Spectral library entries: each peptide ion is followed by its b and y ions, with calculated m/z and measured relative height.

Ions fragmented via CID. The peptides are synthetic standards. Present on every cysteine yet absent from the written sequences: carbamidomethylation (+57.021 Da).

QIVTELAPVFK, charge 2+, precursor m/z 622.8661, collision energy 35
242.150 37 b2
294.181 5 y2
341.218 20 b3
442.266 6 b4
452.761 3 y8^2
490.302 77 y4
502.295 10 y9^2
558.837 2 y10^2
561.340 42 y5
571.309 16 b5
674.424 38 y6
684.393 16 b6
755.430 44 b7
803.466 24 y7
904.514 79 y8
951.551 4 b9
1003.582 100 y9
1098.619 7 b10
1116.666 2 y10

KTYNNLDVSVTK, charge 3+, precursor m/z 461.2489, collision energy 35
147.113 2 y1
217.634 2 y4^2
248.160 1 y2
267.168 4 y5^2
311.153 7 b5^2
324.682 4 y6^2
347.229 3 y3
367.695 59 b6^2
381.224 3 y7^2
393.213 1 b3
425.209 16 b7^2
434.261 16 y4
438.245 2 y8^2
474.743 9 b8^2
507.256 1 b4
518.259 3 b9^2
533.329 22 y5
576.798 1 y10^2
618.317 2 b11^2
621.299 34 b5
627.322 1 y11^2
648.356 100 y6
734.383 4 b6
761.440 2 y7
849.410 3 b7

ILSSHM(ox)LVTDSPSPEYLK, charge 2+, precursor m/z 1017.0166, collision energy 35
423.260 7 y3
538.298 7 b5
649.356 26 y5
685.334 12 b6
736.388 5 y6
798.418 17 b7
805.890 7 b15^2
816.901 10 y14^2
833.440 48 y7
860.417 14 y15^2
887.422 12 b16^2
897.486 45 b8
903.933 38 y16^2
920.472 100 y8
943.964 14 b17^2
960.475 7 y17^2
998.534 17 b9
1035.499 14 y9
1113.561 69 b10
1136.547 81 y10
1200.593 17 b11
1235.615 31 y11
1348.699 29 y12
1384.678 14 b13
1495.735 17 y13
1610.773 7 b15
1632.794 2 y14
1773.836 5 b16
1886.920 2 b17